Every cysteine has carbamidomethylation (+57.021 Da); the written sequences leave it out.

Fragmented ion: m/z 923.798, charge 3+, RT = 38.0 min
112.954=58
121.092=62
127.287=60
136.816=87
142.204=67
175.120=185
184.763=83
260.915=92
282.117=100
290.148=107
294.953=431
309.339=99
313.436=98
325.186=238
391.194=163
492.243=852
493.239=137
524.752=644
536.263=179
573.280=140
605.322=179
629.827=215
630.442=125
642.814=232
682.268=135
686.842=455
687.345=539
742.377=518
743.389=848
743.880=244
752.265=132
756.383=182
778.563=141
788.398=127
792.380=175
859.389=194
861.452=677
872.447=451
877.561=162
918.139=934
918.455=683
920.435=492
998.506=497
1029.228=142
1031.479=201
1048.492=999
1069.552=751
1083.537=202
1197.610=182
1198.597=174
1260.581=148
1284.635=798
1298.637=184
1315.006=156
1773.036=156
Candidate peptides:
1) PGPHFQQQQPLNLSQAQQHITTDR [99%]
Mods: none | Formula: C119H185N39O38 | Protein's organism: Homo sapiens | Measured neutral mass: 2768.372 Da | Residues whose order the peaks leave open: P1-G2, P3-F5
Ions assigned: 1048.492 is b_9; 918.139 is precursor-NH3 3+; 492.243 is y_4; 743.389 is b_13 2+; 1284.635 is y_11; 1069.552 is y_9; 861.452 is y_15 2+; 524.752 is b_9 2+; 687.345 is b_12 2+ 13C; 742.377 is y_6; 998.506 is y_8; 920.435 is b_8; 686.842 is b_12 2+; 872.447 is y_22 3+; 325.186 is PLN internal; 642.814 is y_11 2+; 629.827 is b_11 2+; 1031.479 is b_9-NH3; 175.120 is y_1; 756.383 is y_13 2+; 1197.610 is y_10; 605.322 is y_5; 536.263 is b_5; 792.380 is b_7; 391.194 is y_3; 573.280 is b_10 2+; 290.148 is y_2

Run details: organism=Homo sapiens. The protein sample was treated with trypsin for digestion. Fragmentation mode: HCD.